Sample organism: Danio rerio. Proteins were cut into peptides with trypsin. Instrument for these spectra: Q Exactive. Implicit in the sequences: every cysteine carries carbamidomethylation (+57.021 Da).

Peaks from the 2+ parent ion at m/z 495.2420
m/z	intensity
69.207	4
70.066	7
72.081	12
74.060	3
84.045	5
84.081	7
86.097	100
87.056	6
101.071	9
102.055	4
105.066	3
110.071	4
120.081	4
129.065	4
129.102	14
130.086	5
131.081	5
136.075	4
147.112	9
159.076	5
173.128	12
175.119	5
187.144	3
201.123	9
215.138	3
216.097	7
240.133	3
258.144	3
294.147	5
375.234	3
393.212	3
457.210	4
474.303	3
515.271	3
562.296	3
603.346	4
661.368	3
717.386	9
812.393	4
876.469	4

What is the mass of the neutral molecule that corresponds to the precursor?
Taking the proton mass 1.00728 off the m/z and then multiplying by 2 gives 988.469 Da.

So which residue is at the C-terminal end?
K (lysine).

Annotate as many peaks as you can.
84.081  Imm-K-NH3
86.097  Imm-L/I
87.056  Imm-N
120.081  Imm-F
129.102  y1-H2O
130.086  y1-NH3
136.075  Imm-Y
147.112  y1
173.128  a2
201.123  b2
294.147  y2
393.212  y3-CH4SO
457.210  y3
515.271  b5-H2O
812.393  y7-CH4SO

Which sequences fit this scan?
LSNAFYM[+15.9949]K, 99%
Probable second peptide in the scan: SAINEVVTR [z=2] - b2 159.076, y1 175.119, y3 375.234, y4 474.303, y5 603.346, y6 717.386